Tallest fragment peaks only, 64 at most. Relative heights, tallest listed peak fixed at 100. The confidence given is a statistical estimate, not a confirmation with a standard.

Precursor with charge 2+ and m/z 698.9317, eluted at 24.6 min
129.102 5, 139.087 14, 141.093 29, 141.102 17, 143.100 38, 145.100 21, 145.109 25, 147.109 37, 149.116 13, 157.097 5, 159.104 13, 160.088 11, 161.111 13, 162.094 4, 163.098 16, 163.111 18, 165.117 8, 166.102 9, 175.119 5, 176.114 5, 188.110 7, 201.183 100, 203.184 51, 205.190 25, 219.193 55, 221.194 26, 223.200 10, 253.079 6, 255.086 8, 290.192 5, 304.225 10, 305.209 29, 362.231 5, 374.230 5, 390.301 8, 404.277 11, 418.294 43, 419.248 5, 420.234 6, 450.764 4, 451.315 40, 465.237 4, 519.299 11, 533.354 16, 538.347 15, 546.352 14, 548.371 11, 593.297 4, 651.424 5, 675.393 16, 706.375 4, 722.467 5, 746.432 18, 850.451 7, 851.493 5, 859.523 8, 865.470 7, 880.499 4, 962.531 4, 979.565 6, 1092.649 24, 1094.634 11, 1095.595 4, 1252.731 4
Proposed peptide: (itraq8)-LQEAISK(itraq8)
Certainty: almost certain, 99%
Mods: an iTRAQ 8-plex tag on the N-terminus and an iTRAQ 8-plex tag on K7
Formula: C48[13C]14H109N15[15N]2O18
Monoisotopic mass: 1395.8547 Da
Error: -4.2 ppm
Measured neutral mass: 1395.849 Da
Ion assignments: 305.21 is cleaved tag; 390.30 is a1; 418.29 is b1; 451.32 is y1; 538.35 is y2; 546.35 is b2; 651.42 is y3; 675.39 is b3; 722.47 is y4; 746.43 is b4; 962.53 is y6-NH3; 979.57 is y6

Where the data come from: Source species: Microcystis aeruginosa. Sample details: strain: FACHB-905; material: cells; medium: BG-11 with varied phosphorus; time: 7 days; mixed conditions: phosphorus 5.4 mg/L (2 replicates), 0.054 mg/L (3 replicates), 0 mg/L (3 replicates); fraction: SCX fraction 8. Proteins were subjected to digestion with trypsin. Instrument: Q Exactive HF; fragmentation: HCD.